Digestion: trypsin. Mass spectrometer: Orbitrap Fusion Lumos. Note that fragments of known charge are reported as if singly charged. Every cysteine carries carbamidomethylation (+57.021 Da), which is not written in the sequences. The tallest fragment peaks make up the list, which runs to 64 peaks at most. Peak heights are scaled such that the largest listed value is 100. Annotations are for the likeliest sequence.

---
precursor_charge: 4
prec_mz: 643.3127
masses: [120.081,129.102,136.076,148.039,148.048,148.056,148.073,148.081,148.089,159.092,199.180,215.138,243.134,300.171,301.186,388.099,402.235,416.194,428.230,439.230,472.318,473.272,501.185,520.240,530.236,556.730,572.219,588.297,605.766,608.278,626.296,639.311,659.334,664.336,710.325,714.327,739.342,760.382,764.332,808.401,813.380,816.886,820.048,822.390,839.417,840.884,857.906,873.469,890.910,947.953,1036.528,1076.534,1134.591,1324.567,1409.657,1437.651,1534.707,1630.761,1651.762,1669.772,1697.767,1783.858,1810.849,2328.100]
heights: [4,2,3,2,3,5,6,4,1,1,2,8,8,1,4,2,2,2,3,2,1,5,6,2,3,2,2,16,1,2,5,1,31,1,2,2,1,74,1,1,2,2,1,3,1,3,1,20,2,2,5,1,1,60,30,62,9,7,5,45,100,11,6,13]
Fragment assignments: 301.186 (y3), 402.235 (y4), 473.272 (y5), 588.297 (y6), 659.334 (y7), 760.382 (y8), 873.469 (y9), 1036.528 (y10), 2328.100 (y22), 243.134 (b2), 1324.567 (b12), 1437.651 (b13), 1534.707 (b14), 1697.767 (b15), 1810.849 (b16), 129.102 (y1-H2O), 428.230 (y9-H2O 2+), 839.417 (b8-H2O), 215.138 (a2), 1409.657 (a13), 1669.772 (a15), 136.076 (Y immonium)
Rank 1: IELSSAQQTDVNLPYITADATGPK with a calcium ion in place of two protons (+37.947 Da); the site is not settled
Confidence: weak
Measured neutral mass: 2569.222 Da